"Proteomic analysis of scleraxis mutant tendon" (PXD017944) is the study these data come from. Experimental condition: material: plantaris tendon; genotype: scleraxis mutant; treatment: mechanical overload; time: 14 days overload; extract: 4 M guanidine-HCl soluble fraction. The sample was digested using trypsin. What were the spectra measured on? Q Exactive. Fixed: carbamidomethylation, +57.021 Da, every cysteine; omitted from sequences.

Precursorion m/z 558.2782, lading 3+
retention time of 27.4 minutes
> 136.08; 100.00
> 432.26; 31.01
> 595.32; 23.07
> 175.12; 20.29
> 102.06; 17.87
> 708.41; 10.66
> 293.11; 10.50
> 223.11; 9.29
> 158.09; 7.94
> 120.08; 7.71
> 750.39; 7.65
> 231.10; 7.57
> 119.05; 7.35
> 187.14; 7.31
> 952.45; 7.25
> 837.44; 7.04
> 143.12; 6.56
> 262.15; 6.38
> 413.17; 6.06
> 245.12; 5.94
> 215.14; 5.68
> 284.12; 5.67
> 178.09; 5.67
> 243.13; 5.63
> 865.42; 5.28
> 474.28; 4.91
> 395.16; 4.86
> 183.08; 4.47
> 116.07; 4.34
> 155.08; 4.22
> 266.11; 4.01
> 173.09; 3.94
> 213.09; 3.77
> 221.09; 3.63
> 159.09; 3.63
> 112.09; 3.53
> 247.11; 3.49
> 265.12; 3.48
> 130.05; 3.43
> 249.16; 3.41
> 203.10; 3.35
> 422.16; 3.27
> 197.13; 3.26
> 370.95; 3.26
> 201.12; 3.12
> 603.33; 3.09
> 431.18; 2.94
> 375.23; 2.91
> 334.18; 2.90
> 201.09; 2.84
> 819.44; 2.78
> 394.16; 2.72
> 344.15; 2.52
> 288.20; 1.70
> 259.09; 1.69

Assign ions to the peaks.
m/z 102.06: a1
m/z 112.09: Imm-R-NH3
m/z 136.08: Imm-Y
m/z 158.09: y1-NH3
m/z 173.09: a2
m/z 175.12: y1
m/z 183.08: b2-H2O
m/z 201.09: b2
m/z 201.12: int(IS)
m/z 203.10: int(TE-CO)
m/z 213.09: int(TE-H2O)
m/z 215.14: int(EI-CO)
m/z 221.09: int(YG)
m/z 231.10: int(TE)
m/z 243.13: int(EI)
m/z 245.12: y2-NH3
m/z 262.15: y2
m/z 265.12: int(EY-CO)
m/z 284.12: b3-H2O
m/z 293.11: int(EY)
m/z 334.18: int(LYG)
m/z 375.23: y3
m/z 394.16: int(TEY)
m/z 413.17: b4-H2O
m/z 422.16: int(EYE)
m/z 431.18: b4
m/z 432.26: y4
m/z 595.32: y5
m/z 708.41: y6
m/z 819.44: y7-H2O
m/z 837.44: y7

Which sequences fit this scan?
{"EATEYEIELYGISR": 0.90}

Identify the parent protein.
Tenascin (Tnc, Q80YX1), residues 1591 to 1604.